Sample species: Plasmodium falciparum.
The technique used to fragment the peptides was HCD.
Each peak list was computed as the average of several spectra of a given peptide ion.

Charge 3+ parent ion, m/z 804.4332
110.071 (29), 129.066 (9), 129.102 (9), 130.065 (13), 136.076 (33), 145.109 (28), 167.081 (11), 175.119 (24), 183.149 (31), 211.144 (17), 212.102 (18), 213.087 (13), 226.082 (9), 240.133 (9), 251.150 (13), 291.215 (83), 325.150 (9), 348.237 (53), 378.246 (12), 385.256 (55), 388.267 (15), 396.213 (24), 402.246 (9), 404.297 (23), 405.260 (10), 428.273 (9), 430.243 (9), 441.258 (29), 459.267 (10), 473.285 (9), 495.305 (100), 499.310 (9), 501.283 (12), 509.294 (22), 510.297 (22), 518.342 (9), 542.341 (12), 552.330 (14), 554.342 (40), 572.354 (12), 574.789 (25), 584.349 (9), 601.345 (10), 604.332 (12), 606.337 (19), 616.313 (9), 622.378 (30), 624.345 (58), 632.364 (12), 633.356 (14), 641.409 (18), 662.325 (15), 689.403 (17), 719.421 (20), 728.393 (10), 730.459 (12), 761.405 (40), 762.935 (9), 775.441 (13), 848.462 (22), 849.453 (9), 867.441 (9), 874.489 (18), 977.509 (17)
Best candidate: (+144.10)-LNSLFEENGYILLHEFGK(+144.10)
P(correct): 99%
Other contenders: none
Bonds covered: 12 of 17
Annotated peaks: y1 = 291.215, y2 = 348.237, y3 = 495.305, y4 = 624.345, y5 = 761.405, y6 = 874.489, y9^2 = 632.364, b3 = 459.267, b4 = 572.354, b5 = 719.421, b6 = 848.462, b7 = 977.509, y4-H2O = 606.337, b3-H2O = 441.258, b4-H2O = 554.342, LH internal = 251.150, immonium H = 110.071, immonium Y = 136.076, whole tag = 145.109, b6+i = 849.453